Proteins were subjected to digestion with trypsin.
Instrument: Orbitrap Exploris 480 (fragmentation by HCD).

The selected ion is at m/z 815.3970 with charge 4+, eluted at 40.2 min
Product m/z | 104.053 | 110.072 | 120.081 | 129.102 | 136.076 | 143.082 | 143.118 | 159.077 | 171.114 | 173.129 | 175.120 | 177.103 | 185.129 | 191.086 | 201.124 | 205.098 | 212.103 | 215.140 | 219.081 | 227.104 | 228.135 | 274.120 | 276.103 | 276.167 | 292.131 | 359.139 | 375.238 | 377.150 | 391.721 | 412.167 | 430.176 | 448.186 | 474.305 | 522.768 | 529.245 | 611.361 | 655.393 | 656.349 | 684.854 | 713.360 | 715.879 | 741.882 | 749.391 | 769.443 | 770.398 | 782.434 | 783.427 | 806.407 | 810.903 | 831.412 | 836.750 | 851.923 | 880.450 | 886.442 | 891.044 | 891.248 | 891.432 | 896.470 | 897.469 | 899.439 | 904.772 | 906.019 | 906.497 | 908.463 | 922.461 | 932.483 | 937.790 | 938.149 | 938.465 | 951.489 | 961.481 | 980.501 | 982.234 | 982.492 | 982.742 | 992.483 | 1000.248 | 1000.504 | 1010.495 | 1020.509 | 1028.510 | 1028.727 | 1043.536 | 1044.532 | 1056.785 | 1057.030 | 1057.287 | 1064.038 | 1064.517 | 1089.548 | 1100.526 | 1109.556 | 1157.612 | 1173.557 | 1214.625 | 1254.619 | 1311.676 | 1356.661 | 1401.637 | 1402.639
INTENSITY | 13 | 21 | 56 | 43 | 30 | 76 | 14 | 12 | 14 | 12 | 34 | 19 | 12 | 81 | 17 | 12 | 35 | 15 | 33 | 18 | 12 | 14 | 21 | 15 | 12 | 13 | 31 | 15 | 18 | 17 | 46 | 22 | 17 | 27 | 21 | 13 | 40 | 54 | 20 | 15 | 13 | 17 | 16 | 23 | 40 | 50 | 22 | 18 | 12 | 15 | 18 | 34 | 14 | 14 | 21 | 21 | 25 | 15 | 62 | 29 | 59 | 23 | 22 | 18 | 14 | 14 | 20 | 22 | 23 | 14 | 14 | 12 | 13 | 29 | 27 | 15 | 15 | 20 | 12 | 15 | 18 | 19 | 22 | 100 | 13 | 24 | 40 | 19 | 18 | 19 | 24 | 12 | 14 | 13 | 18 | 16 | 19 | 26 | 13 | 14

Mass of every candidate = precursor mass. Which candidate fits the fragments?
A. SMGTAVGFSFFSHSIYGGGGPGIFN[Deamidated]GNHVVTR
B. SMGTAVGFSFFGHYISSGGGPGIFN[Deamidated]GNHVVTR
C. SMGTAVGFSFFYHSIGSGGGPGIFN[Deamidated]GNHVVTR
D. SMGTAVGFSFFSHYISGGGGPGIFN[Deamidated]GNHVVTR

A; SMGTAVGFSFFSHSIYGGGGPGIFN[Deamidated]GNHVVTR. Compare the matched b and y ions: 32 for A, 28 for B, 29 for C and 30 for D.

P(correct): 0.98
Identified fragments: 175.120 = y1; 276.167 = y2; 375.238 = y3; 474.305 = y4; 611.361 = y5; 782.434 = y7; 391.721 = y7++; 897.469 = y8; 1044.532 = y9; 522.768 = y9++; 1157.612 = y10; 1214.625 = y11; 1311.676 = y12; 656.349 = y12++; 684.854 = y13++; 713.360 = y14++; 741.882 = y15++; 770.398 = y16++; 851.923 = y17++; 908.463 = y18++; 1020.509 = y20++; 1064.038 = y21++; 1254.619 = y24++; 836.750 = y24+++; 1356.661 = y26++; 904.772 = y26+++; 937.790 = y27+++; 961.481 = y28+++; 219.081 = b2; 276.103 = b3; 377.150 = b4; 448.186 = b5; 880.450 = y8-NH3; 359.139 = b4-H2O; 430.176 = b5-H2O; 529.245 = b6-H2O; 191.086 = a2; 810.903 = parent-H2O++++; 143.118 = AV-CO internal; 159.077 = GT internal; 171.114 = AV internal; 173.129 = SI-CO internal; 177.103 = GF-CO internal; 201.124 = SI internal; 205.098 = GF internal; 212.103 = GGP internal; 228.135 = AVG internal; 274.120 = GFS-H2O internal; 292.131 = GFS internal; 104.053 = immonium M; 110.072 = immonium H; 120.081 = immonium F; 136.076 = immonium Y